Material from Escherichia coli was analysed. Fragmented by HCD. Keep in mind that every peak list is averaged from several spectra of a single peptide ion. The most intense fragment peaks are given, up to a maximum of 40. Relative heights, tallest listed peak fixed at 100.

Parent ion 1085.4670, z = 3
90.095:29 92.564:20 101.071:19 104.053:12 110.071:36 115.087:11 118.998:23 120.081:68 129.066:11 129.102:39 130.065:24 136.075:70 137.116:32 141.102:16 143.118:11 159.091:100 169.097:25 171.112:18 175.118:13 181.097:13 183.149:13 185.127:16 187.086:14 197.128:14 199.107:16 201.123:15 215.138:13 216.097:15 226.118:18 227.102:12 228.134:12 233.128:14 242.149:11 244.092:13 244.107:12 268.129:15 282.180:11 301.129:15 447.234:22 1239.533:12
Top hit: AGWCADYN(+0.98)EPTSFLNTMLSNSSMNTAHYK
Confidence: 30%
Lower-ranked matches: AGWCADYNEPTSFLN(+0.98)TMLSNSSMNTAHYK (prob. 25%); another sequence or form (prob. 45%)
These differ only in where the modification sits.
Matched peaks (best match):
101.07	a(2)+
104.05	immonium M
110.07	immonium H
120.08	immonium F
129.07	b(2)+
129.10	y(1)-H2O+
136.08	immonium Y
159.09	immonium W
171.11	PT-CO internal
181.10	PT-H2O internal
199.11	PT internal
201.12	LS internal
216.10	NT internal
227.10	EP internal
228.13	LN internal
244.11	GW internal
301.13	HY internal
447.23	y(3)+
1239.53	y(11)+